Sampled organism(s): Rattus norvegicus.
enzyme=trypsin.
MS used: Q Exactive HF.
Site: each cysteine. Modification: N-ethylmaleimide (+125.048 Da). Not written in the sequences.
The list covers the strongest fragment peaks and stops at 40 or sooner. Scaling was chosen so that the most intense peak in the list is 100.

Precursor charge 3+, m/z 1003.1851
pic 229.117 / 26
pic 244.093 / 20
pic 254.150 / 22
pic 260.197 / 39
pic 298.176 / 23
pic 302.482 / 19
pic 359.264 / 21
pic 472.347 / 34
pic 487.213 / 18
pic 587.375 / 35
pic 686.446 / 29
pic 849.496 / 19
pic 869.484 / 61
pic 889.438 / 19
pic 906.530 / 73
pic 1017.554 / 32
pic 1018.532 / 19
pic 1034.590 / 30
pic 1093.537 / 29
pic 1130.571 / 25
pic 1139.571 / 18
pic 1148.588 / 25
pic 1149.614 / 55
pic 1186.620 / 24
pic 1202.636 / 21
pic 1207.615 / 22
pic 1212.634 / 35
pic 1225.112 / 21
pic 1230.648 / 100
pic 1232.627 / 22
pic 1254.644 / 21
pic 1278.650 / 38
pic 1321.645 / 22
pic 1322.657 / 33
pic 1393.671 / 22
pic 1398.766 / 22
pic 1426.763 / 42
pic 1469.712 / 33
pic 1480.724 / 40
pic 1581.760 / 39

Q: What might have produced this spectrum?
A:
1. IDGSQVIRPYTPVTSDEDQGYVDLVIK, 99%

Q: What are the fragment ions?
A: 229.12 [b2] | 244.09 [DQ internal] | 260.20 [y2] | 298.18 [TPV internal] | 359.26 [y3] | 472.35 [y4] | 587.38 [y5] | 686.45 [y6] | 849.50 [y7] | 869.48 [b8] | 889.44 [y16 2+] | 906.53 [y8] | 1017.55 [y9-NH3] | 1034.59 [y9] | 1139.57 [y20-NH3 2+] | 1149.61 [y10] | 1212.63 [b11-H2O] | 1230.65 [b11] | 1278.65 [y11] | 1393.67 [y12] | 1398.77 [a13] | 1426.76 [b13] | 1480.72 [y13] | 1581.76 [y14]

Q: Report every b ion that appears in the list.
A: b2, b8, b11 and b13.